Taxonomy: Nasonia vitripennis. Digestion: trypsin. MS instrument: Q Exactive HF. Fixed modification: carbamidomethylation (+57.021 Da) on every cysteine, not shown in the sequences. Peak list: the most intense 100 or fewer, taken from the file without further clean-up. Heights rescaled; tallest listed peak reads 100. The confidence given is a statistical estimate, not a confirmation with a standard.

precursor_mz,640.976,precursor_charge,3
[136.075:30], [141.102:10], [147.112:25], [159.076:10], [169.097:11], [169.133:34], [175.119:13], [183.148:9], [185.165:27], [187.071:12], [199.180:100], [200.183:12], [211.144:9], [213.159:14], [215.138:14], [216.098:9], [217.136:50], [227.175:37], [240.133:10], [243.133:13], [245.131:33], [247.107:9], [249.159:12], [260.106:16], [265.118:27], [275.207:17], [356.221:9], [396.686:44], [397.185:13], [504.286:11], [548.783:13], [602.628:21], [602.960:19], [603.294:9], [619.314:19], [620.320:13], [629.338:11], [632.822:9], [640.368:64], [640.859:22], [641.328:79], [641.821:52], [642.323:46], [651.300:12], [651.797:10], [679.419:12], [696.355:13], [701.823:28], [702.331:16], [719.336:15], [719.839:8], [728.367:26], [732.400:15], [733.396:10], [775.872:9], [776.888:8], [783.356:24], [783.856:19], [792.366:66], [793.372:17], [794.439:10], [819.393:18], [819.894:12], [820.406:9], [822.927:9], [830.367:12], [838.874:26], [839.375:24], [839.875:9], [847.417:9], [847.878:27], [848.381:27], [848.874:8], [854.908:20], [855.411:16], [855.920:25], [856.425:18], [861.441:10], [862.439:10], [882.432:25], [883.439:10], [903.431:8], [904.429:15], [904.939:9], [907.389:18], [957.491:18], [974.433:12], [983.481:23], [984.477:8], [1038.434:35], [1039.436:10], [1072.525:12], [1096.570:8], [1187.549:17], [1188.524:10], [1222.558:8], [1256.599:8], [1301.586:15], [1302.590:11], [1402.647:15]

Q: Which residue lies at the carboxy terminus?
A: K, lysine.

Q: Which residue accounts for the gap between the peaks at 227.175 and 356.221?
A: Delta = 129.046; match: glutamate (E) (residue mass 129.043).

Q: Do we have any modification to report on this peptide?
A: Negative.

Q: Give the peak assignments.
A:
147.112 → y1 +K
275.207 → y2 +K
679.419 → y5 +FKE
794.439 → y6 +D
957.491 → y7 +Y
1072.525 → y8 +D
1187.549 → y9 +D
1301.586 → y10 +N
651.300 → y10^2
1402.647 → y11 +T
701.823 → y11^2
783.356 → y12^2 +Y
847.878 → y13^2 +E
904.429 → y14^2 +I
227.175 → b2 +II
356.221 → b3 +E
838.874 → y13-H2O^2
199.180 → a2
136.075 → Imm-Y
200.183 → a2 iso1
651.797 → y10^2 iso1
702.331 → y11^2 iso1
783.856 → y12^2 iso1
839.375 → y13-H2O^2 iso1
839.875 → y13-H2O^2 iso2
848.381 → y13^2 iso1
1302.590 → y10 iso1

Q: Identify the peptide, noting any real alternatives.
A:
- IIEYTNDDYDFKEKK (prob. 0.99)

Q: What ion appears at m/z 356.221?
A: You are looking at b3 at m/z 356.221, which corresponds to the first 3 residues (IIE), charge 1+.

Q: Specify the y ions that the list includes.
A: y1, y2, y5, y6, y7, y8, y9, y10, y11, y12, y13 and y14.